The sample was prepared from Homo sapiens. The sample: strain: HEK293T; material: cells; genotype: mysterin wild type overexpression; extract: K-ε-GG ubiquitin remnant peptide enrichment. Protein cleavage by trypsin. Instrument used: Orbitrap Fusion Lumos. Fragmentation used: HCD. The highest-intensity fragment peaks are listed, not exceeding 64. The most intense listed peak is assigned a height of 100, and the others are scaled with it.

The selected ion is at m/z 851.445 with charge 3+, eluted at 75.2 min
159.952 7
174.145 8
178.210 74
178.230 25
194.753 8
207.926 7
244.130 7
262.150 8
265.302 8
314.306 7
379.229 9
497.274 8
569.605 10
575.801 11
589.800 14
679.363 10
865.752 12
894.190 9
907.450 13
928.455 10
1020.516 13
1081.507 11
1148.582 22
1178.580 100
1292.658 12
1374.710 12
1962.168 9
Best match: ANALHATNNLQIIPDFSLK[GG]DSR
Probability: 0.90
Modified residues: a diglycine remnant of ubiquitin on K19; Chemical formula: C110H178N34O36; Theoretical neutral mass: 2551.3143 Da; Intensity explained: 43%; Cleavages seen: 7 of 21; From protein: Rabankyrin-5 (ANKFY1, Q9P2R3); Observed mass: 2551.313 Da; Order taken from the database: A1-T7, D15-D20, S21-R22
Assigned peaks:
262.150: y2
1081.507: y8
1178.580: y9
589.800: y9++
679.363: b7
907.450: b9
1020.516: b10
1148.582: b11